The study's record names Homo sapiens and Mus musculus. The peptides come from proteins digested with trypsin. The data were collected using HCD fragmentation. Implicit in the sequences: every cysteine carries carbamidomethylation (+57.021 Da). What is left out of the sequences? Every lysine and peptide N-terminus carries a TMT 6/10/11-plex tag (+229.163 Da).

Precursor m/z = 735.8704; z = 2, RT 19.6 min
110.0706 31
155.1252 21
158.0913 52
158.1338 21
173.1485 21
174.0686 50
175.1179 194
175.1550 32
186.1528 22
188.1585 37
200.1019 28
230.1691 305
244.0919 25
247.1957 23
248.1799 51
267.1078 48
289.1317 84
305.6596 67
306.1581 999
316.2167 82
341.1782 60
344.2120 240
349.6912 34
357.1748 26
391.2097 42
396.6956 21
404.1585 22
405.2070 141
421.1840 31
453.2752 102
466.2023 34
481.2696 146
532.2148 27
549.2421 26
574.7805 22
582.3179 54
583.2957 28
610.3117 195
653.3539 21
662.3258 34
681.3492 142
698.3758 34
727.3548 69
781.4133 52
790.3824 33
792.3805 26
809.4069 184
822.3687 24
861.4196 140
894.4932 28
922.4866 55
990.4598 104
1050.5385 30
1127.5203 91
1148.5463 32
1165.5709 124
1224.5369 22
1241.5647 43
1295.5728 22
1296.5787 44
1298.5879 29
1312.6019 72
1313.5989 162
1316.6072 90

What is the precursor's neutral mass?
First m/z − 1.00728, then × 2: 1469.726 Da.

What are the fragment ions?
110.0706 (imm H), 158.0913 (y1-NH3), 175.1179 (y1), 200.1019 (internal-AQ), 230.1691 (tag ion), 244.0919 (internal-QD), 267.1078 (internal-HE), 289.1317 (y2-NH3), 306.1581 (y2), 316.2167 (a1), 344.2120 (b1), 357.1748 (internal-IQD), 396.6956 (b5-NH3++), 404.1585 (y3-NH3), 405.2070 (b5++), 421.1840 (y3), 453.2752 (a2), 466.2023 (internal-HEAQ), 481.2696 (b2), 532.2148 (y4-NH3), 549.2421 (y4), 574.7805 (b8-NH3++), 582.3179 (a3), 583.2957 (b8++), 610.3117 (b3), 653.3539 (a4), 662.3258 (y5), 681.3492 (b4), 727.3548 (p-NH3++), 781.4133 (a5), 790.3824 (y6), 792.3805 (b5-NH3), 809.4069 (b5), 861.4196 (y7), 894.4932 (a6), 922.4866 (b6), 990.4598 (y8), 1050.5385 (b7), 1127.5203 (y9), 1148.5463 (b8-NH3), 1165.5709 (b8)

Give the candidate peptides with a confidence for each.
NHEAQIQDMR
Estimated confidence: high, 99%